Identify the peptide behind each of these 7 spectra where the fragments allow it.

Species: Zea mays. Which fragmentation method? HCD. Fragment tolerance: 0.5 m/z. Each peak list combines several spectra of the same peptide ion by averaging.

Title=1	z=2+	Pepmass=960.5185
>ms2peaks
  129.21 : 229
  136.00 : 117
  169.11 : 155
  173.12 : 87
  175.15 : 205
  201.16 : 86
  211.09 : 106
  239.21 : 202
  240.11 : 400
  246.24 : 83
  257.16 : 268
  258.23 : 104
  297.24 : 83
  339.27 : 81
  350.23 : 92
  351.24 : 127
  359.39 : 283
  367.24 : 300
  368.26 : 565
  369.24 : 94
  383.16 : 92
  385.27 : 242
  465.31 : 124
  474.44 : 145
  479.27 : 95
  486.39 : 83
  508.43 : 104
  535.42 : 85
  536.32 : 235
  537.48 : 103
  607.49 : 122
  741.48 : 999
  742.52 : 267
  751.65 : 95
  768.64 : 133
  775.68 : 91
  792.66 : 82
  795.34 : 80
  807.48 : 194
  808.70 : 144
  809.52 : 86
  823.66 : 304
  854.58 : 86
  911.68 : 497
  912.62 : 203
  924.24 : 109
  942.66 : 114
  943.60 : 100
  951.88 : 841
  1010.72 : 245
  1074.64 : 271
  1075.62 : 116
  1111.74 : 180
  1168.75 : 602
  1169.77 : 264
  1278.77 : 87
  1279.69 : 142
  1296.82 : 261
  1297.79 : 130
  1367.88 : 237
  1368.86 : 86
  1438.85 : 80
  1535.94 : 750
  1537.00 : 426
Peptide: QQQPAAQGTVGLPGIDLAR
Confidence: 99%
Modified residues: none
Molecular formula: C82H138N26O27
Calculated monoisotopic mass: 1919.0225 Da
Peak identities:
175.15 → y1+
246.24 → y2+
359.39 → y3+
474.44 → y4+
741.48 → y7+
854.58 → y8+
911.68 → y9+
1010.72 → y10+
1111.74 → y11+
1168.75 → y12+
1296.82 → y13+
1367.88 → y14+
1438.85 → y15+
1535.94 → y16+
768.64 → y16++
257.16 → b2+
385.27 → b3+
809.52 → b8+
1278.77 → y13-H2O+
823.66 → y17-H2O++
239.21 → b2-H2O+
240.11 → b2-NH3+
367.24 → b3-H2O+
368.26 → b3-NH3+
465.31 → b4-NH3+
535.42 → b5-H2O+
536.32 → b5-NH3+
607.49 → b6-NH3+
951.88 → parent-H2O++
369.24 → b3-NH3+ isotope
537.48 → b5-NH3+ isotope
742.52 → y7+ isotope
912.62 → y9+ isotope
1169.77 → y12+ isotope
1297.79 → y13+ isotope
1368.86 → y14+ isotope
1537.00 → y16+ isotope

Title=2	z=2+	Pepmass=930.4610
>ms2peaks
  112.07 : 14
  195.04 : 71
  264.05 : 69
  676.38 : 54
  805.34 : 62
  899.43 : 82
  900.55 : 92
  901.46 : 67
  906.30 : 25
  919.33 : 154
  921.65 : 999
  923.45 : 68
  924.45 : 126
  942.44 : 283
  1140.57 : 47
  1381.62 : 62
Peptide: NPSYGALTDHQFTRPR
Confidence: 60%
Peak identities:
676.38 → y5+
919.33 → b9+
923.45 → y7-H2O+
924.45 → y7-NH3+
1140.57 → y9-NH3+
1381.62 → y12-NH3+
195.04 → b2-NH3+
921.65 → parent-H2O++

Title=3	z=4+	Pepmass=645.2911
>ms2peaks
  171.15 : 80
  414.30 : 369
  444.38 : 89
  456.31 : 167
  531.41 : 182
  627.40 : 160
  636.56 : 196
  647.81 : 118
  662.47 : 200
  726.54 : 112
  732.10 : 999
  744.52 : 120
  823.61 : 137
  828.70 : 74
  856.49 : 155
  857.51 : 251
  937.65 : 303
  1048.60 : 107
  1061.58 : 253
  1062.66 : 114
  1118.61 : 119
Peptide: LHYYQGGNC[Carbamidomethyl]MVHDMFGHEVVGK
Confidence: 90%
Modified residues: carbamidomethylation on C9
Molecular formula: C113H164N32O32S3
Calculated monoisotopic mass: 2577.1352 Da
Peak identities:
531.41 → y5+
1118.61 → y10+
823.61 → y14++
937.65 → y17++
414.30 → b3+
662.47 → b11++
726.54 → b18+++
744.52 → b6-H2O+

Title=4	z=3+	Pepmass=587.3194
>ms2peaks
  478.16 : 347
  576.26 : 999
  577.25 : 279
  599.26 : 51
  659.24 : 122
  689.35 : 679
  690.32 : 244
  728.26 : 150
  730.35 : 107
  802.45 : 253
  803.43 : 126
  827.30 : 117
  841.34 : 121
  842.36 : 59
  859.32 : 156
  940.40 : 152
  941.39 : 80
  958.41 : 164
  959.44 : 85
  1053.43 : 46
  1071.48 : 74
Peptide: LSVSDLDEVILVGGSTR
Confidence: 90%
Modified residues: none
Molecular formula: C75H130N20O28
Calculated monoisotopic mass: 1758.9363 Da
Peak identities:
576.26 → y6+
689.35 → y7+
802.45 → y8+
730.35 → b7+
859.32 → b8+
958.41 → b9+
1071.48 → b10+
841.34 → b8-H2O+
940.40 → b9-H2O+
1053.43 → b10-H2O+
577.25 → y6+ isotope
690.32 → y7+ isotope
803.43 → y8+ isotope
842.36 → b8-H2O+ isotope
941.39 → b9-H2O+ isotope
959.44 → b9+ isotope

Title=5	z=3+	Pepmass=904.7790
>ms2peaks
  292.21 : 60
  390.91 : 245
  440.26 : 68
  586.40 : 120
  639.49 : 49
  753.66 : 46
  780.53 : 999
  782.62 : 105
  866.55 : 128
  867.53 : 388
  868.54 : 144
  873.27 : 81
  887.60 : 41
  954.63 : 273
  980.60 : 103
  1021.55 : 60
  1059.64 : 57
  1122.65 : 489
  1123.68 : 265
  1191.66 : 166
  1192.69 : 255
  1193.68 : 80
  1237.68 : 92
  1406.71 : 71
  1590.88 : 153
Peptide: LAN[Deamidated]GDVTGHLPEAAQDPASSPPPAVGSR
Confidence: 80%
Could also be: LANGDVTGHLPEAAQ[Deamidated]DPASSPPPAVGSR (confidence 10%)
Localization is not certain.
Peak identities, taking the likeliest candidate:
586.40 → y6+
780.53 → y8+
390.91 → y8++
867.53 → y9+
954.63 → y10+
1122.65 → y12+
1237.68 → y13+
866.55 → b9+
1590.88 → b16+
1059.64 → b11-NH3+
868.54 → y9+ isotope
1123.68 → y12+ isotope

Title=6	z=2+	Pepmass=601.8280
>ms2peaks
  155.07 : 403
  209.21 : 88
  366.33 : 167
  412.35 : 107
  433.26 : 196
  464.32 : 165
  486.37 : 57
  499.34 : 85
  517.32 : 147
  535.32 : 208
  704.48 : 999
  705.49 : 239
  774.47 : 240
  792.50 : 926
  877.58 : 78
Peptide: QAIVSAVTNGSR
Confidence: 90%
Modified residues: none
Molecular formula: C49H87N17O18
Calculated monoisotopic mass: 1201.6415 Da
Peak identities:
433.26 → y4+
704.48 → y7+
412.35 → b4+
499.34 → b5+
517.32 → y5-NH3+
774.47 → y8-NH3+
705.49 → y7+ isotope

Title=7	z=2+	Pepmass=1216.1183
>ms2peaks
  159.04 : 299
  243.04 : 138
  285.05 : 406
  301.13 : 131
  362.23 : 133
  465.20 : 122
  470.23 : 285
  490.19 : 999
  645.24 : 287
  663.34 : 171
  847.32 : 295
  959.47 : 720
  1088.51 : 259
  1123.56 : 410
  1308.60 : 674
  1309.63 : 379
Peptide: LVSNTFLNSFWYLDQLGQSAK
Confidence: 60%
Peak identities:
490.19 → y5+
959.47 → y9+
1308.60 → y11+
1123.56 → b10+
645.24 → b6-NH3+
159.04 → Imm-W